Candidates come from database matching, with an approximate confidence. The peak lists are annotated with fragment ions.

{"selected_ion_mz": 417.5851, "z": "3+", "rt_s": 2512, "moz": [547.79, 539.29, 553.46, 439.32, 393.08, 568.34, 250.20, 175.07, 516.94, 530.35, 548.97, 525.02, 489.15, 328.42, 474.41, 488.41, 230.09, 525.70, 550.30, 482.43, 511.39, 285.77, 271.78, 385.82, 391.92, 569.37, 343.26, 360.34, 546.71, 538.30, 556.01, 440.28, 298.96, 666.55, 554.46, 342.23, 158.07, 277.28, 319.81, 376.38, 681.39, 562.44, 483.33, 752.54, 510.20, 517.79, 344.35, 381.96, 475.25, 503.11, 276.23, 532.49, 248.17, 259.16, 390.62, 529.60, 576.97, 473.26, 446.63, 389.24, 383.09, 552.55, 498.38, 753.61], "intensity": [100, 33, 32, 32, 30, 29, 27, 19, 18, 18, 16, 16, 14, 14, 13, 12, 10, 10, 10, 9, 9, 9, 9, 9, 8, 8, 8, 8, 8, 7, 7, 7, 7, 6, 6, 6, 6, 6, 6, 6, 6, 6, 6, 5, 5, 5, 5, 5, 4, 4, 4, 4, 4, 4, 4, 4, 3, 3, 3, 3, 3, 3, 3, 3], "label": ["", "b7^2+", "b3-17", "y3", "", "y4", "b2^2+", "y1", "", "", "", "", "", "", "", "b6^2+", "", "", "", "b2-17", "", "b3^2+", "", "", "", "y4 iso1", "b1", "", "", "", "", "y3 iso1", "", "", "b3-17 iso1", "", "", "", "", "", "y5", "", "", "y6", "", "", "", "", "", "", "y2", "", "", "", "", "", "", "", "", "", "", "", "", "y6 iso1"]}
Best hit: [TMT6plex]-LRAIEYTR 0.99
Formula: C53[13C]4H96N15[15N]O15
Calculated monoisotopic mass: 1249.7346 Da
Precursor mass error: -0.9 ppm
Measured neutral mass: 1249.733 Da
Residues the ladder does not order: none

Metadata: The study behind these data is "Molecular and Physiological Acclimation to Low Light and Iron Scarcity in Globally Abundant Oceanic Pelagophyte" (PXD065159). This sample is of Pelagomonas calceolata origin. Protein digestion was performed with trypsin. Spectra were acquired by CID fragmentation; the instrument was LTQ Orbitrap Velos. Fragment m/z values are accurate only to about 0.5.